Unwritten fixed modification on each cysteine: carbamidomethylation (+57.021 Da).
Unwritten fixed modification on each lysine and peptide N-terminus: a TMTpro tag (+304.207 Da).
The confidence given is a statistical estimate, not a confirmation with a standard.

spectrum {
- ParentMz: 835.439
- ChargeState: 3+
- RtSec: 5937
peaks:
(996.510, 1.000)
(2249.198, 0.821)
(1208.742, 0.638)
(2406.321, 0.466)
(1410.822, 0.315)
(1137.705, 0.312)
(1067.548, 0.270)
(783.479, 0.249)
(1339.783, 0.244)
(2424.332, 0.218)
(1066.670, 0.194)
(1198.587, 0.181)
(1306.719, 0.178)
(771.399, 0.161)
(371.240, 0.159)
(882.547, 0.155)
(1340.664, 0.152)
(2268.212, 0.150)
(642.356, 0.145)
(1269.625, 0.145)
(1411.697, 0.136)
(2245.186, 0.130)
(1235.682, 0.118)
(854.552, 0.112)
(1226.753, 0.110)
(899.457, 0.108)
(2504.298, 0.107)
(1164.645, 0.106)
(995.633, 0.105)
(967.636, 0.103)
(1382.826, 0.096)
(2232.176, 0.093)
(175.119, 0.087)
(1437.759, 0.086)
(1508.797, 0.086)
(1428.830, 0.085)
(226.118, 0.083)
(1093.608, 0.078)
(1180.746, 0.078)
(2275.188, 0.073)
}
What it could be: {"VRPGS[+79.9663]VLAAAMAPQEAAEPVR": "secure, 99%"}
Mods: phosphorylation on S5
Explained intensity: 69%
Cleavages seen: 11 of 20
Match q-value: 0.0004
From protein: G protein-regulated inducer of neurite outgrowth 1 (Gprin1, A0A8I6AJM0)
Residues: 797-817
Taxon: Rattus norvegicus
Neutral mass: 2503.295 Da
Marked peaks:
- y9, 996.510
- b10-H3PO4, 1208.742
- b12-H3PO4, 1410.822
- b9-H3PO4, 1137.705
- y10, 1067.548
- b5-H3PO4, 783.479
- b11-H3PO4, 1339.783
- b8-H3PO4, 1066.670
- y11, 1198.587
- b10, 1306.719
- y7, 771.399
- y3, 371.240
- b6-H3PO4, 882.547
- y13, 1340.664
- y6, 642.356
- y12, 1269.625
- y14, 1411.697
- b9, 1235.682
- y8, 899.457
- p, 2504.298
- b8, 1164.645
- b7-H3PO4, 995.633
- y1, 175.119
- b11, 1437.759
- b12, 1508.797
- int(PQ), 226.118
- b7, 1093.608

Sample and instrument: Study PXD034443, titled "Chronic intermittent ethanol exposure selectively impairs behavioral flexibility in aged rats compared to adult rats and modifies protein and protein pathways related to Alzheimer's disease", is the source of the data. Source organism: Rattus norvegicus. Experimental condition: material: hippocampus; time: young adult (8 weeks old at start); extract: phosphopeptide enrichment; tmt mix: ethanol gavage and water gavage rats; fraction: 10. Protease for the digest: trypsin. Source instrument: Q Exactive HF.